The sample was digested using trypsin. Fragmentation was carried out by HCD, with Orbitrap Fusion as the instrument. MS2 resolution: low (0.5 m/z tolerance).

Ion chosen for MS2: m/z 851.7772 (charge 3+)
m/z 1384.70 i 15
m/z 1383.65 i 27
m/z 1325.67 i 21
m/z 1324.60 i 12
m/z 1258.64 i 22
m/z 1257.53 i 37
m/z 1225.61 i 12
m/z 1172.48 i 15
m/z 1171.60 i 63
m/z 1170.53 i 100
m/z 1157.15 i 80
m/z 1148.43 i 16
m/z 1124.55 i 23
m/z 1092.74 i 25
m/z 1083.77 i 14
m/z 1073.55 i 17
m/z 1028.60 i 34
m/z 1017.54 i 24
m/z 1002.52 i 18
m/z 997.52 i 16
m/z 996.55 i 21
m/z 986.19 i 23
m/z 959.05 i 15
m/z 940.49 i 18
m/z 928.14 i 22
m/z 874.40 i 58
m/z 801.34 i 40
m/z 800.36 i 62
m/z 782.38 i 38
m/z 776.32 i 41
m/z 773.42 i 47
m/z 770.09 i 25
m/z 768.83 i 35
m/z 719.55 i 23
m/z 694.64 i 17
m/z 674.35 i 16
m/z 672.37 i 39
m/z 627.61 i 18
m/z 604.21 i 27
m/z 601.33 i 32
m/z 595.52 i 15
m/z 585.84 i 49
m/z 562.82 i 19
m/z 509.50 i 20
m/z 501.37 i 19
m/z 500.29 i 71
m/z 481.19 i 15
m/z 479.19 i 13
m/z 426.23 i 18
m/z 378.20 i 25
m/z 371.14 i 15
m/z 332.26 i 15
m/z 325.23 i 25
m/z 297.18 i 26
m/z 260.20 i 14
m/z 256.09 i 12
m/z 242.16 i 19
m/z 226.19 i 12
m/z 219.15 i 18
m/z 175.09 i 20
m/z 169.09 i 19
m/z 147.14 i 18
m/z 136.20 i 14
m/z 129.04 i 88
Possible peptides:
1. PKETATTAPVQTASPAQTTATPAAGGK 0.99
Formula: C108H181N31O40 | Error: +0.6 ppm | Matched intensity: 57% | Precursor neutral mass: 2552.310 Da | Termini: one end was not made by the enzyme | Order not fixed by the main ion series: P1-K2, E3-A8, P9-V10, P22-A23, A24-G26
Peak assignments:
m/z 1384.70 i 15 ion b(14) M+1
m/z 1383.65 i 27 ion b(14)
m/z 1325.67 i 21 ion ?
m/z 1324.60 i 12 ion ?
m/z 1258.64 i 22 ion y(14) M+1
m/z 1257.53 i 37 ion y(14)
m/z 1225.61 i 12 ion b(12)
m/z 1172.48 i 15 ion ?
m/z 1171.60 i 63 ion y(13) M+1
m/z 1170.53 i 100 ion y(13)
m/z 1157.15 i 80 ion ?
m/z 1148.43 i 16 ion ?
m/z 1124.55 i 23 ion b(11)
m/z 1092.74 i 25 ion ?
m/z 1083.77 i 14 ion ?
m/z 1073.55 i 17 ion y(12)
m/z 1028.60 i 34 ion ?
m/z 1017.54 i 24 ion ?
m/z 1002.52 i 18 ion y(11)
m/z 997.52 i 16 ion b(10) M+1
m/z 996.55 i 21 ion b(10)
m/z 986.19 i 23 ion ?
m/z 959.05 i 15 ion ?
m/z 940.49 i 18 ion ?
m/z 928.14 i 22 ion ?
m/z 874.40 i 58 ion y(10)
m/z 801.34 i 40 ion b(8) M+1
m/z 800.36 i 62 ion b(8)
m/z 782.38 i 38 ion b(8)-H2O
m/z 776.32 i 41 ion b(16) 2+
m/z 773.42 i 47 ion y(9)
m/z 770.09 i 25 ion ?
m/z 768.83 i 35 ion ?
m/z 719.55 i 23 ion ?
m/z 694.64 i 17 ion ?
m/z 674.35 i 16 ion ?
m/z 672.37 i 39 ion y(8)
m/z 627.61 i 18 ion ?
m/z 604.21 i 27 ion ?
m/z 601.33 i 32 ion y(7)
m/z 595.52 i 15 ion ?
m/z 585.84 i 49 ion y(13) 2+
m/z 562.82 i 19 ion b(11) 2+
m/z 509.50 i 20 ion ?
m/z 501.37 i 19 ion y(6) M+1
m/z 500.29 i 71 ion y(6)
m/z 481.19 i 15 ion ?
m/z 479.19 i 13 ion ?
m/z 426.23 i 18 ion ?
m/z 378.20 i 25 ion ?
m/z 371.14 i 15 ion ?
m/z 332.26 i 15 ion y(4)
m/z 325.23 i 25 ion ?
m/z 297.18 i 26 ion ?
m/z 260.20 i 14 ion ?
m/z 256.09 i 12 ion ?
m/z 242.16 i 19 ion ?
m/z 226.19 i 12 ion b(2)
m/z 219.15 i 18 ion ?
m/z 175.09 i 20 ion ?
m/z 169.09 i 19 ion ?
m/z 147.14 i 18 ion y(1)
m/z 136.20 i 14 ion ?
m/z 129.04 i 88 ion y(1)-H2O